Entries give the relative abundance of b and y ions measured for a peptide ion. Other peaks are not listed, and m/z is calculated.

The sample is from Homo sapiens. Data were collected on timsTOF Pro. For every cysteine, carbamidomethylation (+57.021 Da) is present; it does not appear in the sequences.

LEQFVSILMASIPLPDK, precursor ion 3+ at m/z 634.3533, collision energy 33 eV
486.265[100] = y9^2
569.329[99] = y5
817.445[63] = b7
769.445[47] = y7
359.193[27] = y3
840.483[15] = y8

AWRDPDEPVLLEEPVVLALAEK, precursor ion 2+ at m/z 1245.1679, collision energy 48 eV
741.331[100] = b6
531.314[79] = y5
870.374[58] = b7
1066.495[52] = b9
529.252[49] = b4
1197.672[38] = y11
644.398[37] = y6
460.277[15] = y4
1068.630[15] = y10
347.193[14] = y3
1310.757[14] = y12

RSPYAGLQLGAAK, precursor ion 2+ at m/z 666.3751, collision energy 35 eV
346.208[100] = y4
632.315[93] = b6
218.150[52] = y2
289.187[49] = y3
700.435[49] = y7
575.294[48] = b5
873.458[44] = b8
459.293[40] = y5
1088.610[39] = y11
745.399[36] = b7
986.542[31] = b9
244.140[30] = b2
1114.600[25] = b11
991.557[24] = y10
1043.563[21] = b10
504.257[20] = b4
1175.642[19] = y12
757.457[12] = y8
587.351[6] = y6
1185.637[6] = b12

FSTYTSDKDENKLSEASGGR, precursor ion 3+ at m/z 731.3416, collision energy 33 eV
663.306[100] = y7
509.767[74] = y10^2
574.289[54] = y11^2
928.935[53] = y17^2
452.746[52] = y9^2
708.818[48] = b12^2
776.390[43] = y8
376.194[38] = y4
979.458[34] = y18^2
753.363[29] = y14^2
289.162[28] = y3
235.108[27] = b2
695.850[27] = y13^2
808.876[27] = b14^2
576.274[24] = y6
930.420[23] = b8
796.879[21] = y15^2
847.403[19] = y16^2
1174.490[16] = b10
980.942[15] = b18^2
1288.533[15] = b11
336.155[14] = b3
1022.975[14] = y19^2
447.231[14] = y5
765.360[8] = b13^2
499.219[7] = b4

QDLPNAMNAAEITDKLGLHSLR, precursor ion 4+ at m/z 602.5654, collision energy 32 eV
682.399[100] = y6
625.378[75] = y5
639.310[58] = b6
819.452[57] = y15^2
244.093[54] = b2
570.330[53] = y10^2
795.484[51] = y7
762.431[44] = y14^2
923.578[44] = y8
357.177[37] = b3
726.912[37] = y13^2
462.293[36] = y8^2
375.235[34] = y3
955.430[29] = b9
512.294[27] = y4
626.872[27] = y11^2
884.393[25] = b8
884.972[25] = y16^2
1139.653[25] = y10
568.273[23] = b5
1252.737[20] = y11
519.806[16] = y9^2
691.394[14] = y12^2
1381.780[14] = y12
454.230[12] = b4
1038.605[12] = y9

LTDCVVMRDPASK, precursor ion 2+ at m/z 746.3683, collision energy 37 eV
402.235[100] = y4
1090.502[44] = b9
804.403[23] = y7
903.472[22] = y8
673.363[13] = y6
330.166[12] = b3
234.145[11] = y2
305.182[11] = y3
490.197[10] = b4
1002.540[9] = y9
517.262[9] = y5
975.475[8] = b8
589.265[8] = b5
688.333[7] = b6
1162.571[7] = y10
215.139[6] = b2
1277.598[6] = y11
1258.592[4] = b11
1345.624[3] = b12
1187.555[2] = b10
819.374[2] = b7
1378.645[1] = y12

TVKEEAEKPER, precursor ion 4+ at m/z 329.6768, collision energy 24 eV
304.162[100] = y2
729.389[95] = y6
529.309[66] = y4
658.341[66] = b6
458.261[65] = b4
987.474[61] = y8
401.214[60] = y3
658.352[45] = y5
858.432[39] = y7

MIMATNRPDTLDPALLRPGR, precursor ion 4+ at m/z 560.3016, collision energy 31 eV
440.280[100] = y8^2
485.294[35] = y4
391.753[21] = y7^2
782.500[20] = y7
662.373[19] = y12^2
710.899[19] = y13^2
329.193[17] = y3
497.793[17] = y9^2
604.859[17] = y11^2
245.132[16] = b2
548.257[12] = b5
879.552[11] = y8
915.454[10] = b8
598.378[10] = y5
711.462[8] = y6

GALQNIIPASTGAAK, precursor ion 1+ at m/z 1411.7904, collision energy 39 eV
484.251[100] = b5
597.336[98] = b6
702.378[96] = y8
447.256[72] = y5
1066.589[49] = b11
815.462[47] = y9
1194.648[40] = b13
1283.732[21] = y13
534.288[19] = y6
1042.589[19] = y11

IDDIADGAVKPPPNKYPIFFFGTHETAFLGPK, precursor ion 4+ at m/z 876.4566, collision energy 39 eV
344.145[100] = b3
904.972[67] = y16^2
1317.199[34] = y23^2
771.352[33] = b8
579.301[32] = y11^2
870.420[31] = b9
1050.551[30] = y18^2
632.377[29] = y6
1156.099[29] = y20^2
528.266[28] = b5
986.504[27] = y17^2
550.790[26] = y10^2
896.467[26] = b17^2
733.424[24] = y7
643.293[23] = b6
847.941[22] = b16^2
301.187[21] = y3
799.904[20] = y14^2
1204.625[18] = y21^2
414.271[17] = y4
500.267[15] = y9^2
766.409[13] = b15^2
1253.152[13] = y22^2
457.229[12] = b4
998.515[12] = b10
229.118[8] = b2
561.340[7] = y5
862.467[6] = y8
1157.595[5] = y11
1192.621[5] = b12
1304.663[5] = y12

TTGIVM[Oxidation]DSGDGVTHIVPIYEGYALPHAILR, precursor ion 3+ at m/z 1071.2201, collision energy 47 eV
706.436[100] = y6
373.208[56] = b4
445.782[56] = y8^2
401.287[51] = y3
555.825[51] = y10^2
1080.020[47] = b21^2
353.722[45] = y6^2
1370.692[43] = y25^2
288.203[40] = y2
1370.668[39] = b26^2
609.383[38] = y5
527.314[36] = y9^2
856.480[34] = y15^2
1051.509[33] = b20^2
260.124[31] = b3
472.324[30] = y4
701.878[30] = y12^2
472.277[29] = b5
819.520[28] = y7
410.264[27] = y7^2
1612.885[27] = y14
1402.748[24] = y12
806.946[20] = y14^2
1239.661[20] = y23^2
890.557[18] = y8
905.456[18] = b18^2
1420.226[16] = y26^2
620.346[16] = y11^2
1053.620[8] = y9
1110.642[7] = y10